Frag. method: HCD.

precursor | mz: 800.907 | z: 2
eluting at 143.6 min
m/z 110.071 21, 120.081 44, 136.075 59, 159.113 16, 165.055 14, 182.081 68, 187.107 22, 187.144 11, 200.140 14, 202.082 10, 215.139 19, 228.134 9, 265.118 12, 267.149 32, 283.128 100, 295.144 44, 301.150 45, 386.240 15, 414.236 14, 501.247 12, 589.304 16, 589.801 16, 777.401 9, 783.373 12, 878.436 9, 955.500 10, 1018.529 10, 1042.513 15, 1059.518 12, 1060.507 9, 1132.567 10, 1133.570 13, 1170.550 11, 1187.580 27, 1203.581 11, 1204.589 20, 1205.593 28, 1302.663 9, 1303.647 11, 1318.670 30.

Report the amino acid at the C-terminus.
Y (tyrosine).

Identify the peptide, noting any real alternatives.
{"VSNLQYLHSYLTY": "very high, 99%"}

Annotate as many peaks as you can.
283.128: y2; 182.081: y1; 136.075: imm(Y); 301.150: b3; 1318.670: b11; 1205.593: b10; 1187.580: y9; 187.107: b2; 110.071: imm(H); 215.139: LT internal; 159.113: a2; 1042.513: b9; 386.240: a4; 414.236: b4; 200.140: NL-CO internal; 783.373: y6; 1059.518: y8; 265.118: y2-H2O; 501.247: YLHS internal; 1170.550: y9-NH3; 187.144: LT-CO internal; 955.500: b8; 202.082: SN internal; 878.436: y7-H2O; 228.134: NL internal

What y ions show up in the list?
y1, y2, y6, y8 and y9.

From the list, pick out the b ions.
b2, b3, b4, b8, b9, b10 and b11.

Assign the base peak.
m/z 283.128 is assigned as y2, that is, the last 2 residues (TY), charge 1+.